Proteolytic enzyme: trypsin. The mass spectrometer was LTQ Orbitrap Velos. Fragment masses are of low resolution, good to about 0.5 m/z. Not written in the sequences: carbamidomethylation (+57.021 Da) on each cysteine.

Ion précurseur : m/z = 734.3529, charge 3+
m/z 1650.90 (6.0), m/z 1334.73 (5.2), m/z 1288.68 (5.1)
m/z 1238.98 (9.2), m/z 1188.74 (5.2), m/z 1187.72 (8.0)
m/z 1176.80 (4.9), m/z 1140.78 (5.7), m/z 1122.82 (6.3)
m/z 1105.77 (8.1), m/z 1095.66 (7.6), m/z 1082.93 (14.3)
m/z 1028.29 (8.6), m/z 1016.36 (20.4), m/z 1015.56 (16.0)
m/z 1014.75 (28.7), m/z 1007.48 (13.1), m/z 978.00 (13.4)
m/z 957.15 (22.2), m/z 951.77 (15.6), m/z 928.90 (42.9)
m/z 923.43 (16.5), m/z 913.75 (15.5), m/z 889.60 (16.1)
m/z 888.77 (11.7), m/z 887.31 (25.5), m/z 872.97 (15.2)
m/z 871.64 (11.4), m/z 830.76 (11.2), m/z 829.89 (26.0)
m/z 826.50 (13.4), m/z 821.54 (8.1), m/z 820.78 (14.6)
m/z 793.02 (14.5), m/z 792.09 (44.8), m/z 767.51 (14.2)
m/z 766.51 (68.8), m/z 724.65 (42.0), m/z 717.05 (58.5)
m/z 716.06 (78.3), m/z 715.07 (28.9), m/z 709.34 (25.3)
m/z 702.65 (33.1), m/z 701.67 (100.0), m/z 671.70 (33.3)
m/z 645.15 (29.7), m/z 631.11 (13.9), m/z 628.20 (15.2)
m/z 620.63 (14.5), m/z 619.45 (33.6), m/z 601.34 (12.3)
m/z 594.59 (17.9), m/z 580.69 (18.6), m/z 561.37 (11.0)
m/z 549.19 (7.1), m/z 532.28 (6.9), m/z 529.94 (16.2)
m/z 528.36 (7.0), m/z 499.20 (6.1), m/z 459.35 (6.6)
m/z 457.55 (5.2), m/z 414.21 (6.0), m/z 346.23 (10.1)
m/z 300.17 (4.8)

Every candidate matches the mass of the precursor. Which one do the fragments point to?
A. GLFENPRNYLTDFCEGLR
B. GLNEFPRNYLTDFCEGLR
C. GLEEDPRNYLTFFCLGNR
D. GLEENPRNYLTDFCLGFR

Chosen: C (GLEEDPRNYLTFFCLGNR). b and y ions matched: 6 for A, 7 for B, 21 for C and 8 for D.

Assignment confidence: 0.99
Identified fragments:
| m/z | ion |
|---|---|
| 346.23 | y3 |
| 459.35 | y4 |
| 619.45 | y5 |
| 766.51 | y6 |
| 913.75 | y7 |
| 457.55 | y7^2 |
| 829.89 | y13^2 |
| 887.31 | y14^2 |
| 951.77 | y15^2 |
| 1016.36 | y16^2 |
| 300.17 | b3 |
| 1187.72 | b10 |
| 594.59 | b10^2 |
| 1288.68 | b11 |
| 645.15 | b11^2 |
| 792.09 | b13^2 |
| 928.90 | b15^2 |
| 957.15 | b16^2 |
| 601.34 | y5-H2O |
| 620.63 | y5+i |
| 767.51 | y6+i |
| 1188.74 | b10+i |